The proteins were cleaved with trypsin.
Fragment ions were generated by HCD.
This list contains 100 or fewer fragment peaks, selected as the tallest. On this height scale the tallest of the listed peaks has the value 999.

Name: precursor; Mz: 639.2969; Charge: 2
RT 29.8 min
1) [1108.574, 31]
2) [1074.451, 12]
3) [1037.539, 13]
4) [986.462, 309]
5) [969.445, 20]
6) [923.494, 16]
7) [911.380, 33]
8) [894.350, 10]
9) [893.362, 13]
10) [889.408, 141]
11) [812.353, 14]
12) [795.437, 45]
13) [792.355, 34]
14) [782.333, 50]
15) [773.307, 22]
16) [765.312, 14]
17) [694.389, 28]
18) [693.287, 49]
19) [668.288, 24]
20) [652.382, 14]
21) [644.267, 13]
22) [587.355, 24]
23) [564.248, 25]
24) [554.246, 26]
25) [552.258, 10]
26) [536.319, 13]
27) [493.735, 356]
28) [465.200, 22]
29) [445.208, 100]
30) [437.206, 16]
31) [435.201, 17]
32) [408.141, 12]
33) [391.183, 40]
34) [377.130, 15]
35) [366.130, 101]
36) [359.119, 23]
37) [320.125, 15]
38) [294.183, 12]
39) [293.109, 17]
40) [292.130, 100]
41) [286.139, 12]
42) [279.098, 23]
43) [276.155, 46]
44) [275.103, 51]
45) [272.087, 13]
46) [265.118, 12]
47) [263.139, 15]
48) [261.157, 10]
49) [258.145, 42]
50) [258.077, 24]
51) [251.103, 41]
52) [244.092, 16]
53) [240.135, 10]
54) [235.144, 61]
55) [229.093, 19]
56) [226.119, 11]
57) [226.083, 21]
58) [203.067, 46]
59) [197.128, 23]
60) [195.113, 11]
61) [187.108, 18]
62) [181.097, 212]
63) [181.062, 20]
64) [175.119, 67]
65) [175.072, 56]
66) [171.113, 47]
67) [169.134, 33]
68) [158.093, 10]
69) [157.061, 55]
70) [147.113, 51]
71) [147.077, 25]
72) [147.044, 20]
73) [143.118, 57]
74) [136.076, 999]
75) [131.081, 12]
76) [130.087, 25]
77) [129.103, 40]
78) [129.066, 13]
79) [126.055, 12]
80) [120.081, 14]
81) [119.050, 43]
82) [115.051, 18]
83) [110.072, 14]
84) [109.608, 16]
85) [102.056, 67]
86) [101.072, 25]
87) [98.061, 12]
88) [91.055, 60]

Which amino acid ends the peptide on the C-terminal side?
R (arginine).

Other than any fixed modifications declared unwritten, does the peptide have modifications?
None.

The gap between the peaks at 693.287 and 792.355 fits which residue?
They sit 99.068 apart, and that matches valine (V) (residue mass 99.068).

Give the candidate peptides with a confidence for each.
YQPPVEEMER, firm

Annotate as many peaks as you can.
101.072 (Imm-Q), 102.056 (Imm-E), 136.076 (Imm-Y), 158.093 (y(1)-NH3+), 169.134 (internal-PV-CO), 175.119 (y(1)+), 195.113 (internal-PP), 197.128 (internal-PV), 226.119 (internal-QP), 275.103 (b(2)-NH3+), 292.130 (b(2)+), 294.183 (internal-PPV), 435.201 (y(3)+), 445.208 (y(7)++), 493.735 (y(8)++), 564.248 (y(4)+), 693.287 (y(5)+), 792.355 (y(6)+), 889.408 (y(7)+), 986.462 (y(8)+)
Probable second peptide in the scan: SDYVSSSDYENNYDEK/3 at m/z 638.92, with 147.113 (y(1)+), 203.067 (b(2)+), 276.155 (y(2)+), 366.130 (b(3)+), 391.183 (y(3)+), 465.200 (b(4)+), 554.246 (y(4)+), 668.288 (y(5)+), 782.333 (y(6)+), 911.380 (y(7)+)